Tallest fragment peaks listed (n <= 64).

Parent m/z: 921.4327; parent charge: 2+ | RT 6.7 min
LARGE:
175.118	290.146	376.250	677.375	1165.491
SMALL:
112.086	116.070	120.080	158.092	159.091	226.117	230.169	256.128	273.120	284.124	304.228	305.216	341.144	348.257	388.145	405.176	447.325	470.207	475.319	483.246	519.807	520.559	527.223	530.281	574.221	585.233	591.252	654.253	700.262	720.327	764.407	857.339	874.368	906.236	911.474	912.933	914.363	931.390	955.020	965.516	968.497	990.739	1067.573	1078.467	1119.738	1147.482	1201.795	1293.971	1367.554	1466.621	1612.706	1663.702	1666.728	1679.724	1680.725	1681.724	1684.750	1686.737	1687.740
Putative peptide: (+304.21)-AVSDSFGPGEWDDR [high]
Modifications: a TMTpro tag on the N-terminus
Calculated mass: 1840.8552 Da
Error: -2.4 ppm
Share of listed intensity explained: 72%
Bonds covered: 10 of 13
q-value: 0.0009
Taxon: Homo sapiens
Fragment assignments:
mz,ion
112.086,imm. R-NH3
120.080,imm. F
158.092,y1-NH3
159.091,imm. W
175.118,y1
273.120,y2-NH3
284.124,int(PGE)
290.146,y2
305.216,cleaved tag
341.144,int(GPGE)
348.257,a1
376.250,b1
388.145,y3-NH3
405.176,y3
447.325,a2
475.319,b2
574.221,y4-NH3
585.233,int(PGEWD)
591.252,y4
677.375,b4
700.262,int(PGEWDD)
764.407,b5
857.339,y7-NH3
874.368,y7
911.474,b6
912.933,parent-NH3^2+
914.363,y8-NH3
931.390,y8
968.497,b7
1078.467,y9
1147.482,y10-H2O
1165.491,y10
1367.554,y12
1466.621,y13

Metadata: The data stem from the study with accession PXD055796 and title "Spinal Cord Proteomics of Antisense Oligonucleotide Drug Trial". Biological source: Homo sapiens. The sample: run type: fraction series; material: spinal cord tissue; extract: high-pH reversed-phase peptide fraction; fraction: 43. Protease: trypsin. Instrument used: Orbitrap Astral. Fragmentation used: HCD.